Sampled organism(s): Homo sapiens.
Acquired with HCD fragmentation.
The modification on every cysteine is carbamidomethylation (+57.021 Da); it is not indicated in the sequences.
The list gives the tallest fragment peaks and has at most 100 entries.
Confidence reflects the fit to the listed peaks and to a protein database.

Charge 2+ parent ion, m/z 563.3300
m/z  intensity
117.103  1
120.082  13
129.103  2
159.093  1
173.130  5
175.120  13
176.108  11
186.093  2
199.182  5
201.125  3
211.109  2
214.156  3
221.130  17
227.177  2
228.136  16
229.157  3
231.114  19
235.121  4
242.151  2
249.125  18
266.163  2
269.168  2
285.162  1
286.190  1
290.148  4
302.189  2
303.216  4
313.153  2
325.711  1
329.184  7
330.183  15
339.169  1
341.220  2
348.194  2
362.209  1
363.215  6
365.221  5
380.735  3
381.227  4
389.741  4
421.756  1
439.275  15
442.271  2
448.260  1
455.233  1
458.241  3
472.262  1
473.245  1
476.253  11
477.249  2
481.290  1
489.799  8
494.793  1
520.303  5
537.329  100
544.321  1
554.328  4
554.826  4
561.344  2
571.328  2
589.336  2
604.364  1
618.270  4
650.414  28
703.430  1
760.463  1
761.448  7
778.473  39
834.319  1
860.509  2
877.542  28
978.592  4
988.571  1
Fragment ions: 175.120 y1 +R, 303.216 y2 +K, 537.329 y4 +PH, 269.168 y4(2+), 650.414 y5 +I, 325.711 y5(2+), 778.473 y6 +Q, 389.741 y6(2+), 877.542 y7 +V, 439.275 y7(2+), 978.592 y8 +T, 489.799 y8(2+), 249.125 b2 +FT, 348.194 b3 +V, 476.253 b4 +Q, 589.336 b5 +I, 286.190 y2-17, 520.303 y4-17, 761.448 y6-17, 381.227 y6-17(2+), 860.509 y7-17, 481.290 y8-17(2+), 231.114 b2-18, 330.183 b3-18, 458.241 b4-18, 571.328 b5-18, 221.130 a2, 448.260 a4, 561.344 a5, 554.328 prec-18(2+), 554.826 prec-17(2+), 173.130 internal TV-28, 201.125 internal TV, 214.156 internal QI-28, 228.136 internal VQ, 235.121 internal PH, 242.151 internal QI, 266.163 internal HK, 329.184 internal TVQ, 341.220 internal VQI, 363.215 internal PHK, 442.271 internal TVQI, 120.082 immonium F
Potential peptides:
1. FTVQIPHKR (0.90)
Precursor mass error: -0.0 ppm
Explained intensity: 87%
Bonds covered: 7 of 8
From protein: Guanine nucleotide-exchange factor SEC12 (PREB, Q9HCU5)
Neutral mass: 1124.645 Da
Order not fixed by the main ion series: P6-H7